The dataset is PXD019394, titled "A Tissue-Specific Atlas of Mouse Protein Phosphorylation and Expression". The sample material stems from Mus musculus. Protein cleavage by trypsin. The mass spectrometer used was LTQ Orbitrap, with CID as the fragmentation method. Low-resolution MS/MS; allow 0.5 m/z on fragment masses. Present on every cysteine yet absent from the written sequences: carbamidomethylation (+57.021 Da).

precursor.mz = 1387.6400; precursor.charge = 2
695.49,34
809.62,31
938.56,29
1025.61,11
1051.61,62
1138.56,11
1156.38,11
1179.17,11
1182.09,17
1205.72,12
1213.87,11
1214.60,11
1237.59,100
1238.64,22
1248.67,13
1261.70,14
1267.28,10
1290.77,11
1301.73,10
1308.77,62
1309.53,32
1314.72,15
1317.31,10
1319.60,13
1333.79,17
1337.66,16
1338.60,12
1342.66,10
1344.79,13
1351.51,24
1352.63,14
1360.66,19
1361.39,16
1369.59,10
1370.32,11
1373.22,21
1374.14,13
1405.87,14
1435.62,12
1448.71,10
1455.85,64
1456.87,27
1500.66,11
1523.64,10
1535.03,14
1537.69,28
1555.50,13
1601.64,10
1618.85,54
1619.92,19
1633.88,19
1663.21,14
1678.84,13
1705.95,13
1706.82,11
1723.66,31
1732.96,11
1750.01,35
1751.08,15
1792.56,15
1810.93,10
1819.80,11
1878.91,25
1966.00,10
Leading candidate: SGVSSSYVEEMYFAWLENPQSVHK
Posterior probability: 99%
Molecular formula: C125H180N30O40S; Share of listed intensity explained: 57%; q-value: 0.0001; Residues the ladder does not order: S1-S5, S6-E9, P19-H23
Peak labels: y10 at 1237.59 | y12 at 1455.85 | y11 at 1308.77 | y9 at 1051.61 | y13 at 1618.85 | y14 at 1750.01 | y6 at 695.49 | y7 at 809.62 | b15 at 1723.66 | y8 at 938.56 | b14 at 1537.69 | y12 M+1 at 1456.87 | y15 at 1878.91 | y10 M+1 at 1238.64 | y13 M+1 at 1619.92 | b23++ at 1314.72 | y14 M+1 at 1751.08 | b12 at 1319.60 | y11-H2O at 1290.77 | b11-H2O at 1138.56 | b10 at 1025.61 | y19++ at 1179.17 | b13-H2O at 1448.71 | b17 at 1966.00